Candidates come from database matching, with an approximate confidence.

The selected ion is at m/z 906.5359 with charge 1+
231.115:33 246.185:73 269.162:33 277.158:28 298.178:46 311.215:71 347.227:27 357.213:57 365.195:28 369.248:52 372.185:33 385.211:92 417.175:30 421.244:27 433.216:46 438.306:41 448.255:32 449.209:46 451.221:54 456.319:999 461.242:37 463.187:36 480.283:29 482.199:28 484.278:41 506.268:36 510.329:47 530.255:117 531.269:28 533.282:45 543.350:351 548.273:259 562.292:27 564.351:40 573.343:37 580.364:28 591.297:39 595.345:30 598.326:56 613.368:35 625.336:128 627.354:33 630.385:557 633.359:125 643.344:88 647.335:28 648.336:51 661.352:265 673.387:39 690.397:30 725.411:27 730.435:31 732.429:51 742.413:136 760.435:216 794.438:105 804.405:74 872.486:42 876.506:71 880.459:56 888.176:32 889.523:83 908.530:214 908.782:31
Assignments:
- 246.185: y2
- 456.319: y4
- 543.350: y5
- 630.385: y6
- 277.158: b2
- 451.221: b4
- 548.273: b5
- 661.352: b6
- 760.435: b7
- 438.306: y4-H2O
- 613.368: y6-NH3
- 433.216: b4-H2O
- 530.255: b5-H2O
- 643.344: b6-H2O
- 742.413: b7-H2O
- 633.359: a6
- 732.429: a7
- 889.523: precursor-NH3
- 298.178: int(SPI)
- 385.211: int(SSPI)
Putative peptide: LYSSPIVK (confidence 99%)
PTMs: none
Monoisotopic mass: 905.5222 Da
Precursor error: +7.1 ppm
Explained intensity: 64%
Backbone bonds with an ion: 6 of 7
Source protein: Hormone-sensitive lipase (LIPE, Q05469)
Precursor neutral mass: 905.529 Da

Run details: Species: Homo sapiens. The study asks how interferon-alpha changes the HLA class I peptide repertoire presented by pancreatic beta cells, relevant to type 1 diabetes. This dataset holds the validation arm: HLA-I-bound peptides eluted from untreated primary human islet preparations from two non-diabetic donors, each injected twice. Keep in mind that nobody digested this sample with a protease before measuring it. The peptides were measured on timsTOF SCP.